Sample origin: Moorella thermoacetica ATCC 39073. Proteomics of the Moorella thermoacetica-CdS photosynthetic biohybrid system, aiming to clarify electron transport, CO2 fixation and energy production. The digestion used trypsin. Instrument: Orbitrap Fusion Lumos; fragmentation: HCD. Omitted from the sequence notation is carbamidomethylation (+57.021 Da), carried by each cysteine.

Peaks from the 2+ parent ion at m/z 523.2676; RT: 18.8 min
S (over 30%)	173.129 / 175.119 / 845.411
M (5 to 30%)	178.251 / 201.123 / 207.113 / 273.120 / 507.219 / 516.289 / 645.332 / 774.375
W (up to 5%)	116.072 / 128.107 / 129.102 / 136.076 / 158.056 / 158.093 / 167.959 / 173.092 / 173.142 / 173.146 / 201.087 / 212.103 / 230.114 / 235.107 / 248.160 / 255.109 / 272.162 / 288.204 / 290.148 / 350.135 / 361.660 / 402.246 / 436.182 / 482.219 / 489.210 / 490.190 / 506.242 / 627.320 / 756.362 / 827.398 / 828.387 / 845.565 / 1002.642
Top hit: SIAEENNIR
Estimated probability: 0.99
PTMs: none | Monoisotopic mass: 1044.5200 Da | Precursor mass error: +0.6 ppm | Matched intensity: 80% | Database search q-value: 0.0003 | Observed mass: 1044.521 Da | Residues the ladder does not order: S1-I2
Explained peaks:
845.411  y(7)
173.129  a(2)
175.119  y(1)
645.332  y(5)
774.375  y(6)
201.123  b(2)
516.289  y(4)
173.092  internal-AE-CO
201.087  internal-AE
272.162  b(3)
756.362  y(6)-H2O
827.398  y(7)-H2O
158.093  y(1)-NH3
402.246  y(3)
828.387  y(7)-NH3
627.320  y(5)-H2O
288.204  y(2)